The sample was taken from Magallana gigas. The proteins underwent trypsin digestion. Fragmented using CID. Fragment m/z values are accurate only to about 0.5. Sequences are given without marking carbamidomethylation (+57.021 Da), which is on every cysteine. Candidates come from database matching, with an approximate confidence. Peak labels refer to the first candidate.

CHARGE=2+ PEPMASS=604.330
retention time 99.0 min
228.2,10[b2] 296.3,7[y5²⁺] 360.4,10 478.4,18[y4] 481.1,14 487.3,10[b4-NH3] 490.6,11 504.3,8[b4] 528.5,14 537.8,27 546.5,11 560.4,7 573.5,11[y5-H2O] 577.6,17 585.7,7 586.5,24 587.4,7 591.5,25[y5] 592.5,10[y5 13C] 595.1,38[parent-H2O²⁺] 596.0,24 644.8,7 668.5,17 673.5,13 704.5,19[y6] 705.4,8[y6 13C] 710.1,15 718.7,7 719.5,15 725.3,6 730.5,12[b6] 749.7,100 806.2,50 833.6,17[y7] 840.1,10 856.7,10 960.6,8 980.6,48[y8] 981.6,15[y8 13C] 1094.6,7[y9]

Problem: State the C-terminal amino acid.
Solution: It is lysine (K).

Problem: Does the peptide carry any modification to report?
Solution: Modifications to report: none.

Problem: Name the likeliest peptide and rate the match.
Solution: {"INFEILTTEK": "99%"}

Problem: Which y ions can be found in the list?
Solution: y4, y5, y6, y7, y8 and y9.

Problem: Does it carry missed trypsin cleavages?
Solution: It has none.

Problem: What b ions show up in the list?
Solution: b2, b4 and b6.

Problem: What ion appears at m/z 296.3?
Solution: m/z 296.3 is identified as y5²⁺, representing the last 5 residues (LTTEK), charge 2+.